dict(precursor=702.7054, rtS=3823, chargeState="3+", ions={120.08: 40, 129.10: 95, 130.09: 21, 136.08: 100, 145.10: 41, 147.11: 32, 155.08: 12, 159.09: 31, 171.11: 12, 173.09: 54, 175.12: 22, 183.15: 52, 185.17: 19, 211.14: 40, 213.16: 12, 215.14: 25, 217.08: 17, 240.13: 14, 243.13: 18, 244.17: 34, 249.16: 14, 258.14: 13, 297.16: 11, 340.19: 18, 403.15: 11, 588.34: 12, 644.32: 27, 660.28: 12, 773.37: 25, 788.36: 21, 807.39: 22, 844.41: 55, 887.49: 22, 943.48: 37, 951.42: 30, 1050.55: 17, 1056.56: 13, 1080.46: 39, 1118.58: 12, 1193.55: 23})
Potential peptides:
1) KTDEEGLAVLYSEGEKLPK (confident)
PTMs: none; Molecular formula: C93H152N22O33; Monoisotopic mass: 2105.0892 Da; Mass error: +2.4 ppm; Explained intensity: 47%; Bonds covered: 9 of 18; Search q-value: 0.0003; Protein match: Internalin-related protein (TDE_2003, Q73L62); Observed mass: 2105.094 Da; Residues the ladder does not order: K1-D3, E4-G6, S12-L17
Peaks accounted for: 136.08: imm(Y); 129.10: y1-H2O; 844.41: b8; 173.09: b3++; 943.48: b9; 244.17: y2; 147.11: y1; 773.37: b7; 887.49: y8; 130.09: y1-NH3; 1050.55: y9; 1056.56: b10; 660.28: b6; 403.15: internal SEGE

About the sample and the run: The sample material stems from Treponema denticola ATCC 35405. Conditions of this sample: strain: ATCC 35405. Enzyme used for proteolysis: trypsin. Setup: Q Exactive, HCD.